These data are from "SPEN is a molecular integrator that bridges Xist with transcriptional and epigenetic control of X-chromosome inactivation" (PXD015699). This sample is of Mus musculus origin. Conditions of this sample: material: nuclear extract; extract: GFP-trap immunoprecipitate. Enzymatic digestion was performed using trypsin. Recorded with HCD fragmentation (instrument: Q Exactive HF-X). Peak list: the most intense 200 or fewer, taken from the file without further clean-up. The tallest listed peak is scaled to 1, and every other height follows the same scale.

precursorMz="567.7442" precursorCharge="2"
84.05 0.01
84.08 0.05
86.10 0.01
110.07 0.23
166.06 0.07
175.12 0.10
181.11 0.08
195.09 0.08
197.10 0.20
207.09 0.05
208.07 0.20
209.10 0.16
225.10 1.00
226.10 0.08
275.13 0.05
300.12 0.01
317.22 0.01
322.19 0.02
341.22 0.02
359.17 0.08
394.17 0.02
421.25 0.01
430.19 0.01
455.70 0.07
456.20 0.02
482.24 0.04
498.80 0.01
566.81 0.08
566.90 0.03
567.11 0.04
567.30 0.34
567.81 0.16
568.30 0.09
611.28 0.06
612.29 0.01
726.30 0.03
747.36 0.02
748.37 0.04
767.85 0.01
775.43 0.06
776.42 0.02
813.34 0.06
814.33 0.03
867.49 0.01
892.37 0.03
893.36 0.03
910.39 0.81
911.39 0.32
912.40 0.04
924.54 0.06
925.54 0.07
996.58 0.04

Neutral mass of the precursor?
In daltons, 1133.474, from (m/z − 1.00728) × 2.

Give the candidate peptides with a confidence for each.
1) SHPSDESGYR 0.99

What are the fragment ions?
175.12 y(1), 482.24 y(4), 611.28 y(5), 813.34 y(7), 910.39 y(8), 455.70 y(8)++, 225.10 b(2), 893.36 y(8)-NH3, 207.09 b(2)-H2O, 197.10 a(2), 300.12 internal PSD, 84.05 immonium E-H2O, 110.07 immonium H, 226.10 b(2) isotope, 456.20 y(8)++ isotope, 911.39 y(8) isotope, 912.40 y(8) 2nd isotope

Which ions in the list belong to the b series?
b2.

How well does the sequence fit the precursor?
We calculate m/z 567.7442, so the error is +0.1 ppm.

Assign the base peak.
m/z 225.10: b(2), the first 2 residues (SH), charge 1+.